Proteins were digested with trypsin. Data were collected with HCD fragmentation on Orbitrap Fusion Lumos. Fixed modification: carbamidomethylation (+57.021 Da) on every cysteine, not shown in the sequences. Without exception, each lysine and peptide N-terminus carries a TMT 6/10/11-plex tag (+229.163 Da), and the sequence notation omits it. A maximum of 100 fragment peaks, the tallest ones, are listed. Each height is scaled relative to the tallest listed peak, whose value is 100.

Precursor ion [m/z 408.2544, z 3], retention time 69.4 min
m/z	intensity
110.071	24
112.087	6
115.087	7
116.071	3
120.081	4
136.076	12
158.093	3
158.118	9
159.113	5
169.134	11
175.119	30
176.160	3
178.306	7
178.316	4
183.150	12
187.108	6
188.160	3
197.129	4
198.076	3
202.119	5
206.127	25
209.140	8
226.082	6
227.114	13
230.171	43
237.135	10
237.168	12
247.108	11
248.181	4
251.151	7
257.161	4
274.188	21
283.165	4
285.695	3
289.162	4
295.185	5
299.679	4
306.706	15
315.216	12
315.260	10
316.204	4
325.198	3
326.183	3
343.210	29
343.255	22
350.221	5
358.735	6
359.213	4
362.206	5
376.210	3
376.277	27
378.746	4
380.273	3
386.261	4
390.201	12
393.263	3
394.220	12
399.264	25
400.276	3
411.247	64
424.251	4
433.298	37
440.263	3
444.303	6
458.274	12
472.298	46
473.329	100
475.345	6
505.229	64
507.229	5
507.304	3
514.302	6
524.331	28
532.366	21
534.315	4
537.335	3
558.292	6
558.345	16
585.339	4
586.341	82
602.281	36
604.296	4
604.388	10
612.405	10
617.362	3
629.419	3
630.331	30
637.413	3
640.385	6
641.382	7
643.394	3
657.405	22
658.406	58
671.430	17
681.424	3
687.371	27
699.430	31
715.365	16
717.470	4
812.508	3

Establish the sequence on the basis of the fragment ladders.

Neutral precursor mass: 1221.741 Da, from m/z 408.2544 at charge 3+.

Here is the y series, read from the C-terminus and starting from water plus a proton (19.018):
y1 175.119: +156.101 = R
y2 274.188: +99.069 = V
y3 411.247: +137.059 = H
y4 524.331: +113.084 = L/I
y5 637.413: +113.082 = L/I
From the last y ion to the intact peptide (MH+): 585.34 = an open gap

b series, reading in from the N-terminus, initial value a proton (1.007):
b1 343.255: +342.248 = L/I with the terminal +229.16
b2 472.298: +129.043 = E
b3 586.341: +114.043 = N
b4 699.430: +113.089 = L/I
b5 812.508: +113.078 = L/I
From the last b ion up to MH+ less water: 392.23 = an open gap

The peptide IENLLHVR is the match, with a theoretical mass of 1221.740 Da. Note that the steps do not separate L from I.

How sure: 0.99
Labelled peaks:
- immonium H, 110.071
- immonium R-NH3, 112.087
- y1-NH3, 158.093
- y1, 175.119
- y3++, 206.127
- tag ion, 230.171
- y2-NH3, 257.161
- y2, 274.188
- a1, 315.260
- b1, 343.255
- int. LHV, 350.221
- y3-NH3, 394.220
- y3, 411.247
- a2, 444.303
- b2, 472.298
- y4-NH3, 507.304
- y4, 524.331
- a3, 558.345
- b3, 586.341
- y5, 637.413
- a4, 671.430
- b4, 699.430
- b5, 812.508